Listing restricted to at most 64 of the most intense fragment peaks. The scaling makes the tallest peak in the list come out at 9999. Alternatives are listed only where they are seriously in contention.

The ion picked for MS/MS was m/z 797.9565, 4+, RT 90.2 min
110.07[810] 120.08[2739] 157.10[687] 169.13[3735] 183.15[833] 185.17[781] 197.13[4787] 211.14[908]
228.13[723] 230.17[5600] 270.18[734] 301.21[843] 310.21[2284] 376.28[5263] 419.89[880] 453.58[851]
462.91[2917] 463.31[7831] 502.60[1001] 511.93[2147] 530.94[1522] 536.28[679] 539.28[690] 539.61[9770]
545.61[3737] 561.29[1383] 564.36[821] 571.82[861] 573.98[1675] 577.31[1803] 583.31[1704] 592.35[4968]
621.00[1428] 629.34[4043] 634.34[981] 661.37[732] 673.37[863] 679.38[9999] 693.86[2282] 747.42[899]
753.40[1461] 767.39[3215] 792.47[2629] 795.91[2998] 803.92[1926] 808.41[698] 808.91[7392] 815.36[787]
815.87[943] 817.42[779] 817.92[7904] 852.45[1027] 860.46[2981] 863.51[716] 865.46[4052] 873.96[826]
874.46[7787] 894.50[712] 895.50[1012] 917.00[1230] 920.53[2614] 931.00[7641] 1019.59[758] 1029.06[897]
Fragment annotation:
- 376.28: y_1
- 463.31: y_2
- 592.35: y_3
- 679.38: y_4
- 792.47: y_5
- 863.51: y_6
- 920.53: y_7
- 1019.59: y_8
- 301.21: b_1
- 561.29: b_3
- 571.82: b_6 2+
- 629.34: b_7 2+
- 419.89: b_7 3+
- 693.86: b_8 2+
- 462.91: b_8 3+
- 767.39: b_9 2+
- 511.93: b_9 3+
- 817.92: b_10 2+
- 545.61: b_10 3+
- 874.46: b_11 2+
- 583.31: b_11 3+
- 931.00: b_12 2+
- 621.00: b_12 3+
- 1029.06: b_14 2+
- 661.37: y_4-H2O
- 808.91: b_10-H2O 2+
- 865.46: b_11-H2O 2+
- 157.10: int VG
- 169.13: int PV-CO
- 183.15: int IP-CO
- 197.13: int PV
- 211.14: int IP
- 228.13: int VGA
- 270.18: int LVG
- 310.21: int IPV
- 110.07: immonium H
- 120.08: immonium F
- 230.17: whole tag
Rank 1: [TMT6plex]-AMESHK[TMT6plex]DEFTIIPVLVGALSESK[TMT6plex]
Probability: 99%
Elemental formula: C135[13C]12H241N30[15N]3O42S
Calculated mass: 3187.7771 Da
Source protein: Protein MEMO1 (Memo1, Q91VH6)
Residues: 143-165
Species: Mus musculus
Neutral mass: 3187.797 Da

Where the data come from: The sample comes from Mus musculus. The protein sample was treated with trypsin for digestion. These spectra were measured on Q Exactive HF.